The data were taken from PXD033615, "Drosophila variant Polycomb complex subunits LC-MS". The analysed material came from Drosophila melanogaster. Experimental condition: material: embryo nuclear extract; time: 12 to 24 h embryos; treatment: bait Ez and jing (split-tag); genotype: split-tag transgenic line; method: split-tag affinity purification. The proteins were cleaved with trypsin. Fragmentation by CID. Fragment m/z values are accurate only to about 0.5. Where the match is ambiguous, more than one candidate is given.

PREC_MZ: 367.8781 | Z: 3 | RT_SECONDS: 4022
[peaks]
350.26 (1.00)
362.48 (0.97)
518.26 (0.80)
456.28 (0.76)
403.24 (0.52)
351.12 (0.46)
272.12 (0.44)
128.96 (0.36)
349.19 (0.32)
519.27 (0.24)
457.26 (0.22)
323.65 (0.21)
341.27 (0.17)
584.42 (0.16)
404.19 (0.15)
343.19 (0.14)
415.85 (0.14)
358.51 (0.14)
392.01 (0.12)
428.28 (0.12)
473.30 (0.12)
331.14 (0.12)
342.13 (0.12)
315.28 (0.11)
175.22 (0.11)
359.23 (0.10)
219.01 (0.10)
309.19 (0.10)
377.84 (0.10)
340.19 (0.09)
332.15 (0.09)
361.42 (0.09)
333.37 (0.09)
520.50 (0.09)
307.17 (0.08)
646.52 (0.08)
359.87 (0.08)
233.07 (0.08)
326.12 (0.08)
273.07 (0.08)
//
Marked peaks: 175.22: y1; 272.12: y2; 315.28: a3; 323.65: y5++; 326.12: b3-NH3; 341.27: b6-H2O++; 343.19: b3; 350.26: b6++; 403.24: y3; 404.19: y3 iso1; 415.85: b7++; 456.28: b4; 457.26: b4 iso1; 518.26: y4; 519.27: y4 iso1; 584.42: b5; 646.52: y5
Peptide: SRVLKDMPR (99%)
Mods: none; Chemical formula: C46H84N16O13S; Error: +0.0 ppm; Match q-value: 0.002